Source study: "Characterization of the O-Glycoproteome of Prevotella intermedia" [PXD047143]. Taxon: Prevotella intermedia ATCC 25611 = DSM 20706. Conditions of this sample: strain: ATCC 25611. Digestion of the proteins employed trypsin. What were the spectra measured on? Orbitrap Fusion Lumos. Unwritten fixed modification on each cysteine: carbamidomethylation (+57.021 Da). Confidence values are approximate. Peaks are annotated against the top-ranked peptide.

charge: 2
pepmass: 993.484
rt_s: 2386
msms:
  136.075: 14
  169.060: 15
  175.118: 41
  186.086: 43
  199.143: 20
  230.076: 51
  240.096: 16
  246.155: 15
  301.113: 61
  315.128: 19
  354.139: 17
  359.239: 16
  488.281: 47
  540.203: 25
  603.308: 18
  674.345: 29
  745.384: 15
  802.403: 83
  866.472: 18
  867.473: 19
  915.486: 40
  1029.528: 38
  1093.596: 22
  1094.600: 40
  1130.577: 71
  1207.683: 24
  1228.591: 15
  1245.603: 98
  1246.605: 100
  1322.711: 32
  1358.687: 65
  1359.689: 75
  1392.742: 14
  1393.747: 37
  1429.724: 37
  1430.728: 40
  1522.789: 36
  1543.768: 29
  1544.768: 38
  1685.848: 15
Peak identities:
175.118 y1
246.155 y2
359.239 y3
488.281 y4
603.308 y5
674.345 y6
745.384 y7
802.403 y8
915.486 y9
1029.528 y10
1130.577 y11
1245.603 y12
1358.687 y13
1429.724 y14
1543.768 y15
186.086 b2
315.128 b3
169.060 b2-17
540.203 b5-17
1246.605 y12 M+1
1359.689 y13 M+1
1430.728 y14 M+1
1544.768 y15 M+1
Ranking:
  GQEQNALDTNLGAADEIAR - fairly confident, 90%
Modifications: none; Molecular formula: C80H132N26O33; Bonds covered: 17 of 18; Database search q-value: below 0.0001; Order not fixed by the main ion series: G1-Q2
Probable co-eluting peptide: NDAYEADINLYETGLKR, charge 2, m/z 992.98; its peaks: b2 230.076, b3 301.113, y7 866.472, y9 1093.596, y12 1392.742